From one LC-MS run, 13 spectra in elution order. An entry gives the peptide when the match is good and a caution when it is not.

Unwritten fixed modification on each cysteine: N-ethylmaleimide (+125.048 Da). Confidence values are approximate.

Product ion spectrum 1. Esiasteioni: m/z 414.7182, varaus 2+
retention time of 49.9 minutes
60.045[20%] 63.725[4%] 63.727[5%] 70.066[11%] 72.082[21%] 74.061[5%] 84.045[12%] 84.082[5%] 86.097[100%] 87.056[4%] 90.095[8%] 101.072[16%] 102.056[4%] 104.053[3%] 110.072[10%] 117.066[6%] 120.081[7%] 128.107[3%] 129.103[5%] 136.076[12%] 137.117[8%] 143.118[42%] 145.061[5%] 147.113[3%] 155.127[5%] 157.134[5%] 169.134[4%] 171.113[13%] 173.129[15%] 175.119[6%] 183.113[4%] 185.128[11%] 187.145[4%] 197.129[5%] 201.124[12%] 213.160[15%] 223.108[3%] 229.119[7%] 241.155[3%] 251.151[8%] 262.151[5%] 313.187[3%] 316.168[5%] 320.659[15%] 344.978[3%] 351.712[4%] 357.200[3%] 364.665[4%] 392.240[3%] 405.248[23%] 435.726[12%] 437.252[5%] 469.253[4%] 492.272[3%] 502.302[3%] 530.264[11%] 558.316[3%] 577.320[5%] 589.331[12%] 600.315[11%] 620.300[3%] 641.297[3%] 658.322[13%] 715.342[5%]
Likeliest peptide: GLQDVMR(+10.01)
Assignment confidence: fairly high
Labelled peaks: 72.082 immonium V, 84.045 immonium Q-NH3, 86.097 immonium L/I, 101.072 immonium Q, 104.053 immonium M, 143.118 a2, 171.113 b2, 185.128 y1, 316.168 y2, 320.659 y5-H2O++, 530.264 y4, 641.297 y5-NH3, 658.322 y5

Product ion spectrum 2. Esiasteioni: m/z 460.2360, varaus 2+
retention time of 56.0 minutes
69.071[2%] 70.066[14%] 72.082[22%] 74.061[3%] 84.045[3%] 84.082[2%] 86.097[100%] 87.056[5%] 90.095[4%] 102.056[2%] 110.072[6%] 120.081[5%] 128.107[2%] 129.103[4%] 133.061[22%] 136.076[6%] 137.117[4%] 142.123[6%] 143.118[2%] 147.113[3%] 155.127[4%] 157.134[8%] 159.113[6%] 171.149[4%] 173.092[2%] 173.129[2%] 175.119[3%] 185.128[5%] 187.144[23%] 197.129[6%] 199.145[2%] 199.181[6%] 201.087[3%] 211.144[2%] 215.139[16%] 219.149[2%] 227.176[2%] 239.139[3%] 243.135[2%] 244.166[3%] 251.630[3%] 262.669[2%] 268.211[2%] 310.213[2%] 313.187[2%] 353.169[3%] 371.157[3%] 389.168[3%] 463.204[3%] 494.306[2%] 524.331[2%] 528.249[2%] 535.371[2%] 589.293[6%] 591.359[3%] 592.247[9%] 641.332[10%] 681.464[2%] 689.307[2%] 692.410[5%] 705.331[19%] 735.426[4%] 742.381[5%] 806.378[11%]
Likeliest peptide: ITLEM(+15.99)MR(+10.01)
Assignment confidence: low
Lower-ranked matches: ITLEMM(+15.99)R(+10.01) (low)
The fragments leave the site open.
Labelled peaks for the first candidate: 74.061 immonium T, 84.045 immonium E-H2O, 86.097 immonium L/I, 102.056 immonium E, 185.128 y1, 187.144 a2, 197.129 b2-H2O, 215.139 b2, 243.135 int LE, 310.213 b3-H2O, 353.169 y5++, 463.204 y3, 528.249 y4-CH4SO, 592.247 y4, 641.332 y5-CH4SO, 705.331 y5, 742.381 y6-CH4SO, 806.378 y6

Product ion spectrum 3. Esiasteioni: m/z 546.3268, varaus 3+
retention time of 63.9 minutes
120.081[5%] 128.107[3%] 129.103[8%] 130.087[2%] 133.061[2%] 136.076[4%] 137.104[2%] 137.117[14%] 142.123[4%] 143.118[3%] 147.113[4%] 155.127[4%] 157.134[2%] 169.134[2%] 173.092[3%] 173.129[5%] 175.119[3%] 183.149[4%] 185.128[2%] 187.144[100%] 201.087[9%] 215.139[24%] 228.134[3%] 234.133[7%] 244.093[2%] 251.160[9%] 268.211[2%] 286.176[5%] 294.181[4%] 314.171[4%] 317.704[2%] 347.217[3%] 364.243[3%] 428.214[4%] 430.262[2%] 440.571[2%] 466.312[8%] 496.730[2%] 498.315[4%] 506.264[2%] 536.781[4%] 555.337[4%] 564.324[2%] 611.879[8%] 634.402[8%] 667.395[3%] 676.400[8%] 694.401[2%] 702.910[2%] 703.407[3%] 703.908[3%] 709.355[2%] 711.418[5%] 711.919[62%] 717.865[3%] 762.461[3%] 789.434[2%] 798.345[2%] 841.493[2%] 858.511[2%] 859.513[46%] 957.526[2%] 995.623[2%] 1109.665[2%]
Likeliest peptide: TIAELNK(+8.01)PGAPAPTLK(+8.01)
Assignment confidence: high
Labelled peaks: 137.117 y1-H2O, 155.127 y1, 157.134 int IA-CO, 173.092 int AE-CO, 185.128 int IA, 187.144 a2, 201.087 int AE, 215.139 b2, 228.134 int LN, 251.160 int NK(+8.01), 268.211 y2, 286.176 b3, 314.171 int IAE, 317.704 y6++, 364.243 int LNK(+8.01), 428.214 int AELN, 430.262 y9++, 466.312 y4, 498.315 y10++, 555.337 y11++, 611.879 y12++, 634.402 y6, 667.395 y13-H2O++, 676.400 y13++, 702.910 y14-H2O++, 703.407 y14-NH3++, 703.908 y14-NH3++ M+1, 711.919 y14++, 762.461 y8, 859.513 y9, 995.623 y10, 1109.665 y11

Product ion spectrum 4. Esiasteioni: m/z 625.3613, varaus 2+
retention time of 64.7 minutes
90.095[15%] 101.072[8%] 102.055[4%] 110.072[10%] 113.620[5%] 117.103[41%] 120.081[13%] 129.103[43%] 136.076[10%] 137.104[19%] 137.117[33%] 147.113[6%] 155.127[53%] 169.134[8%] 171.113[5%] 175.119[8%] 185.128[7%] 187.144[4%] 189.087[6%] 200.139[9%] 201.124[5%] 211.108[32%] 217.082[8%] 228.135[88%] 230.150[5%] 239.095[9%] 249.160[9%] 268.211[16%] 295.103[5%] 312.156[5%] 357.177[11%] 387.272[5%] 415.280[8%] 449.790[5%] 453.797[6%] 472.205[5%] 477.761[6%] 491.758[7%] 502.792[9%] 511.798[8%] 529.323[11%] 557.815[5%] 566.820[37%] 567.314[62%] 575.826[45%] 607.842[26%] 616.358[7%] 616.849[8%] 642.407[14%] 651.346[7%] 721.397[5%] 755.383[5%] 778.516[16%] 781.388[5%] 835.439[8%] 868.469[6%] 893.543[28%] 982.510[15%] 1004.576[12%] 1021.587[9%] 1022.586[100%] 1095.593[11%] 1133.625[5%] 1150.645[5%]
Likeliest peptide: VQEDK(+8.01)LNFLK(+8.01)
Assignment confidence: high
Labelled peaks: 101.072 immonium Q, 102.055 immonium E, 120.081 immonium F, 137.117 y1-H2O, 155.127 y1, 200.139 a2, 211.108 b2-NH3, 228.135 b2, 268.211 y2, 357.177 b3, 415.280 y3, 472.205 b4, 491.758 b8++, 502.792 y8-H2O++, 511.798 y8++, 529.323 y4, 566.820 y9-H2O++, 567.314 y9-NH3++, 575.826 y9++, 616.358 precursor-H2O++, 616.849 precursor-NH3++, 642.407 y5, 721.397 b6, 778.516 y6, 835.439 b7, 893.543 y7, 982.510 b8, 1004.576 y8-H2O, 1022.586 y8, 1095.593 b9, 1133.625 y9-NH3, 1150.645 y9

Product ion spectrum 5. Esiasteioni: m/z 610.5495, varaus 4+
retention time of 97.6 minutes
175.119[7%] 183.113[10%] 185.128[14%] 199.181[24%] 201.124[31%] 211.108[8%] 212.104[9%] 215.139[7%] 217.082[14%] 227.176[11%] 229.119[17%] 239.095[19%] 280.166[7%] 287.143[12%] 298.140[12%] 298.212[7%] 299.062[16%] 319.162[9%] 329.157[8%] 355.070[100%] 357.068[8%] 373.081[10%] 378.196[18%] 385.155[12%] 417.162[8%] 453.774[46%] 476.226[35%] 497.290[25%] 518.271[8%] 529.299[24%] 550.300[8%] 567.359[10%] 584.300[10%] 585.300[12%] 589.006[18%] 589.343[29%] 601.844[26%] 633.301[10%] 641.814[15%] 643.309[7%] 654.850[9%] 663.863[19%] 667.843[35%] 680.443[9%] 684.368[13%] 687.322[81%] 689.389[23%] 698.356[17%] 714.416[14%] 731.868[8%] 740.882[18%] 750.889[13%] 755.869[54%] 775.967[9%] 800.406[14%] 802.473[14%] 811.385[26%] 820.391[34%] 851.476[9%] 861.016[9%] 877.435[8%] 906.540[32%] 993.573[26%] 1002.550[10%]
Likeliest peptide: GRDFPNIEDLDNW(+15.99)HGKPLGDK
Assignment confidence: medium
Labelled peaks: 287.143 b5++, 319.162 y3, 329.157 b3, 476.226 b4, 518.271 y9-H2O++, 529.299 y5, 584.300 y10++, 633.301 y11-NH3++, 641.814 y11++, 687.322 b6, 698.356 y12++, 714.416 y7, 755.869 y13++, 800.406 b7, 811.385 y14-H2O++, 820.391 y14++, 851.476 y8

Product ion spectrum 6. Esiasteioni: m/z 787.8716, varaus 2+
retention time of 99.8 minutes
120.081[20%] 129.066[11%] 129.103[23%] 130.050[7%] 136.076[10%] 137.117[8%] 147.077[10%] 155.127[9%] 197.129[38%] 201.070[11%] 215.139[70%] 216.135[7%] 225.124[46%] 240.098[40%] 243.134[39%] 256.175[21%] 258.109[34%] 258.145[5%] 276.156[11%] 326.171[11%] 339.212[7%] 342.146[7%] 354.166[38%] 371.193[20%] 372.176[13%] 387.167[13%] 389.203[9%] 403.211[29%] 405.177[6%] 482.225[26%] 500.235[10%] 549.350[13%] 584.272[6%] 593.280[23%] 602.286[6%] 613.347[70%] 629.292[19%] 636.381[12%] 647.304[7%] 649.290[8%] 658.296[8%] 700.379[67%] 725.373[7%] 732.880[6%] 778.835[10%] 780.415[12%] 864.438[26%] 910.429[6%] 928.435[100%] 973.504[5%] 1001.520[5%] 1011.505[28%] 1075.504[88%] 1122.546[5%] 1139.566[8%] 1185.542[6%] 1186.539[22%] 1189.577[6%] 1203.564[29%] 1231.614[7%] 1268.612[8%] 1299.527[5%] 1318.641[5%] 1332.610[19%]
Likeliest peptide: ELEQFCSPIM(+15.99)TK(+8.01)
Assignment confidence: high
Labelled peaks: 120.081 immonium F, 137.117 y1-H2O, 155.127 y1, 215.139 a2, 225.124 b2-H2O, 240.098 int EQ-H2O, 243.134 b2, 256.175 y2, 258.109 int EQ, 339.212 y3-CH4SO, 354.166 b3-H2O, 371.193 int LEQ, 372.176 b3, 387.167 int EQF-H2O, 403.211 y3, 405.177 int EQF, 482.225 b4-H2O, 500.235 b4, 549.350 y5-CH4SO, 593.280 y9-H2O++, 602.286 y9++, 613.347 y5, 629.292 b5-H2O, 636.381 y6-CH4SO, 647.304 b5, 658.296 y10-NH3++, 700.379 y6, 864.438 y7-CH4SO, 910.429 y7-H2O, 928.435 y7, 1011.505 y8-CH4SO, 1075.504 y8, 1139.566 y9-CH4SO, 1185.542 y9-H2O, 1186.539 y9-NH3, 1203.564 y9, 1268.612 y10-CH4SO, 1332.610 y10

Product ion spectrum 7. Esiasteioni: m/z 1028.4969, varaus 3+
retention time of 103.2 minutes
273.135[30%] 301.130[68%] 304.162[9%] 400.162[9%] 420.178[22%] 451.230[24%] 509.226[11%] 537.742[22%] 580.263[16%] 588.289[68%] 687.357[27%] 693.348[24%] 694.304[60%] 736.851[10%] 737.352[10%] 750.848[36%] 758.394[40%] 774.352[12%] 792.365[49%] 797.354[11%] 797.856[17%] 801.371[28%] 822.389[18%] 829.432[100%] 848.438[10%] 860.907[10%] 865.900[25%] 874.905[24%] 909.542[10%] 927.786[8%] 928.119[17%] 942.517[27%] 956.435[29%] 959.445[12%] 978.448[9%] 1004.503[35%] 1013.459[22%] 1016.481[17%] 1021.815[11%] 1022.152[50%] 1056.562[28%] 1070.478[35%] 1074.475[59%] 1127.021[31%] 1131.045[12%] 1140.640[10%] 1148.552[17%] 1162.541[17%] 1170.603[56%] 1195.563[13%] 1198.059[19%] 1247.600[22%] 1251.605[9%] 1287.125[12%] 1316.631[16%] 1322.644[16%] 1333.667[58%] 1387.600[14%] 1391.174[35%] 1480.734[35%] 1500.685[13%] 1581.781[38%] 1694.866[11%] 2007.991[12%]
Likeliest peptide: HYHAAIEHDPTDITFYNNIAAVHFER via the M+2 peak
Assignment confidence: high
Labelled peaks: 273.135 a2, 301.130 b2, 304.162 y2, 420.178 b3-H2O, 451.230 y3, 509.226 b4, 537.742 b9++, 580.263 b5, 588.289 y4, 687.357 y5, 693.348 b6, 694.304 b12++, 750.848 b13++, 758.394 y6, 792.365 b14-H2O++, 801.371 b14++, 822.389 b7, 829.432 y7, 865.900 b15-H2O++, 874.905 b15++, 927.786 y24+++, 928.119 y24+++ M+1, 942.517 y8, 956.435 b16++, 959.445 b8, 1004.503 y17++, 1013.459 b17++, 1021.815 precursor-H2O+++, 1022.152 precursor-NH3+++, 1056.562 y9, 1070.478 b18++, 1074.475 b9, 1127.021 b19++, 1162.541 b20++, 1170.603 y10, 1198.059 b21++, 1247.600 b22++, 1251.605 y21++, 1287.125 y22++, 1316.631 y11-NH3, 1322.644 y23++, 1333.667 y11, 1387.600 b12, 1391.174 y24++, 1480.734 y12, 1500.685 b13, 1581.781 y13, 1694.866 y14, 2007.991 y17

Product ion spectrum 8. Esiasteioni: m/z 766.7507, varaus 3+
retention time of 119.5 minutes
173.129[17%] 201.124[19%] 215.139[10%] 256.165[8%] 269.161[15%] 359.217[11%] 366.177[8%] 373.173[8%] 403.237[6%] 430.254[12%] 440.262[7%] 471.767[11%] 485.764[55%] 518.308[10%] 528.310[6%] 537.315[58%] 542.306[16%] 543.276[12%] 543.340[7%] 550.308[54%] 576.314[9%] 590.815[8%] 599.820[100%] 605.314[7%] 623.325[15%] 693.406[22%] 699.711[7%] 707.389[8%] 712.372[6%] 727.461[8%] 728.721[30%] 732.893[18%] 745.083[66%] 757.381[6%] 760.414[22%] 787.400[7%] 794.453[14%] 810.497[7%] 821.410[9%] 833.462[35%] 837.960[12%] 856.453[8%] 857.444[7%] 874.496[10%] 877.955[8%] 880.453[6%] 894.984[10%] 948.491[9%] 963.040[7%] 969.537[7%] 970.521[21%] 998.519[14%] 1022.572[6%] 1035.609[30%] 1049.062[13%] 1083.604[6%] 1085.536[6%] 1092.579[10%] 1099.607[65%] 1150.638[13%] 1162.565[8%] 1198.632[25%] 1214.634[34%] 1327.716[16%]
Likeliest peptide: ALTKDNNVLGTFDLTGVPPAPR via the M+2 peak
Assignment confidence: fairly high
Labelled peaks: 269.161 y5++, 440.262 y4, 537.315 y5, 576.314 y11-H2O++, 693.406 y7, 757.381 b7, 760.414 precursor-NH3+++, 794.453 y8, 856.453 b8, 969.537 b9, 1022.572 y10

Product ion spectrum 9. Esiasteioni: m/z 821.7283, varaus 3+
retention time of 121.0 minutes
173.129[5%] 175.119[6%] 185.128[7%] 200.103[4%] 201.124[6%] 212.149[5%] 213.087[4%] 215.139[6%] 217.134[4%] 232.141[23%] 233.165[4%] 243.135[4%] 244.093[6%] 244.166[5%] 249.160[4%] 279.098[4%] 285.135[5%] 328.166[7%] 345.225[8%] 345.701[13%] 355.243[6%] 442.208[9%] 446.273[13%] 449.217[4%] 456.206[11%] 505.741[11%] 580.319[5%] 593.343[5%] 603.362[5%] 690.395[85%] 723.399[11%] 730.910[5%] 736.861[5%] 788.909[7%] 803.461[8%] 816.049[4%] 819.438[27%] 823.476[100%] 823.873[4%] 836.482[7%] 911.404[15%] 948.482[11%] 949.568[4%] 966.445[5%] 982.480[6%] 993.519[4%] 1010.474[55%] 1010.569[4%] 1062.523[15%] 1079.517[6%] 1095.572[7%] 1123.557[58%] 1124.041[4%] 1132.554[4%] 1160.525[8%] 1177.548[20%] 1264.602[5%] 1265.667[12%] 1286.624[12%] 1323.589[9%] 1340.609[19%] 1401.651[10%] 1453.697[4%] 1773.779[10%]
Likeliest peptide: (+26.02)-TSRPNTCVIYDNEEPFTIGR
Assignment confidence: low
Labelled peaks: 175.119 y1, 215.139 int TI, 232.141 y2, 244.093 int NE, 279.098 int YD, 345.225 y3, 345.701 y6++, 446.273 y4, 456.206 b7++, 505.741 b8++, 593.343 y5, 690.395 y6, 816.049 precursor-NH3+++, 819.438 y7, 911.404 b7, 948.482 y8, 982.480 a8, 1010.474 b8, 1062.523 y9, 1123.557 b9, 1160.525 y10-NH3, 1177.548 y10, 1286.624 b10, 1323.589 y11-NH3, 1340.609 y11, 1401.651 b11, 1453.697 y12, 1773.779 b14

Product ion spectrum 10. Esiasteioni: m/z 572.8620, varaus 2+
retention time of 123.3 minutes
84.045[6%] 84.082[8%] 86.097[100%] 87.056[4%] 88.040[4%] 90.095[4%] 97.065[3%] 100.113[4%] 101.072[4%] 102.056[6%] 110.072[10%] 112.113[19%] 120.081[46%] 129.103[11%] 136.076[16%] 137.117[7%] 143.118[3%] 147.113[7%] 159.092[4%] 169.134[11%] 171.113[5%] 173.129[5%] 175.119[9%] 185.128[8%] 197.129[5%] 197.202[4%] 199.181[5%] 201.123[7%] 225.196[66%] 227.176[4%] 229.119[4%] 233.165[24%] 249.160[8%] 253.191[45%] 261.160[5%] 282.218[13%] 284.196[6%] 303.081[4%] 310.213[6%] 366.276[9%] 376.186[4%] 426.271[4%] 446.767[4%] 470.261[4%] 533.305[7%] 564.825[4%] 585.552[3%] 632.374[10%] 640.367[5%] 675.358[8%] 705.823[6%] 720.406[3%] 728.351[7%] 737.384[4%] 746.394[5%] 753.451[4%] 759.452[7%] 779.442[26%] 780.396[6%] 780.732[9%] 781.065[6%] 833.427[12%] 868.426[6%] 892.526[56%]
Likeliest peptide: (+26.02)-IIIFVETKR
Assignment confidence: medium
Labelled peaks: 84.045 immonium E-H2O, 84.082 immonium K-NH3, 86.097 immonium L/I, 102.056 immonium E, 112.113 a1, 120.081 immonium F, 175.119 y1, 199.181 int II-CO, 201.123 int VE-CO, 225.196 a2, 227.176 int II, 229.119 int VE, 233.165 int IF-CO, 253.191 b2, 261.160 int IF, 366.276 b3, 376.186 int FVE, 446.767 y7++, 533.305 y4, 632.374 y5, 779.442 y6, 892.526 y7

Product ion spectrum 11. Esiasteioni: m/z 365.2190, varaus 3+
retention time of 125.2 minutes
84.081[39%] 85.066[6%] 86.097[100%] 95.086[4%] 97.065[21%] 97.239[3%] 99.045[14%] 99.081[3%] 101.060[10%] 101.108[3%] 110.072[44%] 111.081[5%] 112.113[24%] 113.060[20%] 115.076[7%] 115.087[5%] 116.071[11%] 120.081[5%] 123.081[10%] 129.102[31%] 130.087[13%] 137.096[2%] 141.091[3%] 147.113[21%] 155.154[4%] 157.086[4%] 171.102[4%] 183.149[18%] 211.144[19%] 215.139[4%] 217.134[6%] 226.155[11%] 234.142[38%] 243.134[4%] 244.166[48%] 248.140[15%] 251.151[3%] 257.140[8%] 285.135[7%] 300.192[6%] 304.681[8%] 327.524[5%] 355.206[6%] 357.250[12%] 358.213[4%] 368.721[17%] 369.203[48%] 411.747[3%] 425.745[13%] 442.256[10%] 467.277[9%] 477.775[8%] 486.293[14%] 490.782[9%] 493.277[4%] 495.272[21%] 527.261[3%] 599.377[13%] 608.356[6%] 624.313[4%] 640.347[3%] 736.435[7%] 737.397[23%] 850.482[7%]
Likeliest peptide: (+26.02)-IAFHLELPK
Assignment confidence: medium
Labelled peaks: 84.081 immonium K-NH3, 86.097 immonium L/I, 101.108 immonium K, 110.072 immonium H, 112.113 a1, 120.081 immonium F, 129.102 y1-H2O, 130.087 y1-NH3, 147.113 y1, 183.149 a2, 211.144 b2, 215.139 int LE-CO, 226.155 y2-H2O, 243.134 int LE, 244.166 y2, 248.140 b4++, 251.151 int HL, 257.140 int FH-CO, 285.135 int FH, 300.192 y5++, 304.681 b5++, 357.250 y3, 358.213 b3, 368.721 y6++, 369.203 b6++, 425.745 b7++, 442.256 y7++, 467.277 a4, 477.775 y8++, 486.293 y4, 493.277 int HLEL, 495.272 b4, 527.261 int FHLE, 599.377 y5, 608.356 b5, 736.435 y6, 737.397 b6, 850.482 b7

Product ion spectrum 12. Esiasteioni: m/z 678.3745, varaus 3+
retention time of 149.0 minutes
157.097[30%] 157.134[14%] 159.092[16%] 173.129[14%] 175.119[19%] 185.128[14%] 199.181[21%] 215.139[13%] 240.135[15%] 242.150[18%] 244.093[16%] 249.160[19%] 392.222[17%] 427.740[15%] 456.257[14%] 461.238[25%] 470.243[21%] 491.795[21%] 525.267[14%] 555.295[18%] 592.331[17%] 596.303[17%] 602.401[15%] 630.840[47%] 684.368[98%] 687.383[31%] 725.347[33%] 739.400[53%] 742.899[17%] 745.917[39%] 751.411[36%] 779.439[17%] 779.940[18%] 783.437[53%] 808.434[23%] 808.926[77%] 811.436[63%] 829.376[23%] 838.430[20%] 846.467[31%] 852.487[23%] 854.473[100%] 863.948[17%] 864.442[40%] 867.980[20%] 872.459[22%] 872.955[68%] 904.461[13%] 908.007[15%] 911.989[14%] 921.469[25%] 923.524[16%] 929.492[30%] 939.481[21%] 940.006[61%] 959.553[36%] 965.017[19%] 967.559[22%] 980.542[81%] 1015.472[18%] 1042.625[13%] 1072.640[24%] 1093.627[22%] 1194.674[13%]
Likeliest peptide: PADQLAELTLGAIFTSEKK via the M+1 peak
Assignment confidence: high
Labelled peaks: 242.150 int LGA, 525.267 b5, 592.331 y5, 596.303 b6, 725.347 b7, 739.400 y6, 745.917 y14-NH3++, 838.430 b8, 852.487 y7, 921.469 b9-H2O, 923.524 y8, 939.481 b9, 980.542 y9, 1093.627 y10, 1194.674 y11

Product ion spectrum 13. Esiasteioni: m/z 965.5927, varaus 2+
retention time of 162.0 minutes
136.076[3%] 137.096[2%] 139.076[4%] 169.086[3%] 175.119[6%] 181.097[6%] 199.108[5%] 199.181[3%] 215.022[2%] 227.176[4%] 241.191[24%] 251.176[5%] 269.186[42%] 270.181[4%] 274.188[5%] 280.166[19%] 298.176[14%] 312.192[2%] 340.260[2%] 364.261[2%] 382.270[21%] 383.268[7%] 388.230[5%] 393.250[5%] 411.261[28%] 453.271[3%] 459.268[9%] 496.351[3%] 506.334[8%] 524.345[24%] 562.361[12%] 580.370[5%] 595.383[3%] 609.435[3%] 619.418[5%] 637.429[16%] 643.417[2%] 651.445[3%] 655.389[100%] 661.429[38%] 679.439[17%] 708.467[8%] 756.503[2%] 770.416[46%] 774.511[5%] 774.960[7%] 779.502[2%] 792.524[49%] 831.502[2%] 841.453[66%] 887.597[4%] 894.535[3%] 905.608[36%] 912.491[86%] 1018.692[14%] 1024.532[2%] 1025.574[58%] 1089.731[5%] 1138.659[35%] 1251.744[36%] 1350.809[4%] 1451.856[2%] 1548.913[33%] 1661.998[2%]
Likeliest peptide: (+42.01)-LLLPTVLLLAADPVANVR
Assignment confidence: low
Labelled peaks: 175.119 y1, 181.097 int PT-H2O, 199.108 int PT, 199.181 int LL-CO, 227.176 int LL, 241.191 a2, 251.176 b2-H2O, 269.186 b2, 274.188 y2, 280.166 int PTV-H2O, 298.176 int PTV, 312.192 int LPT, 340.260 int LLL, 364.261 b3-H2O, 382.270 b3, 388.230 y3, 411.261 int LPTV, 459.268 y4, 524.345 int PTVLL, 562.361 b5-H2O, 580.370 b5, 637.429 int PTVLLL, 651.445 a6, 655.389 y6, 661.429 b6-H2O, 679.439 b6, 770.416 y7, 774.511 b7-H2O, 774.960 y15++, 792.524 b7, 831.502 y16++, 841.453 y8, 887.597 b8-H2O, 905.608 b8, 912.491 y9, 1018.692 b9, 1025.574 y10, 1089.731 b10, 1138.659 y11, 1251.744 y12, 1350.809 y13, 1451.856 y14, 1548.913 y15, 1661.998 y16

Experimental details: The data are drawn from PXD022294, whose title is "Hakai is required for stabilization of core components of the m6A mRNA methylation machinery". The analysed material came from Drosophila melanogaster. Experimental condition: strain: S2R+; material: cells; silac mix: Hakai knockdown (heavy) vs lacZ control knockdown (light), forward. The protease here was trypsin. For these measurements the instrument was Q Exactive Plus and fragmentation was done by HCD.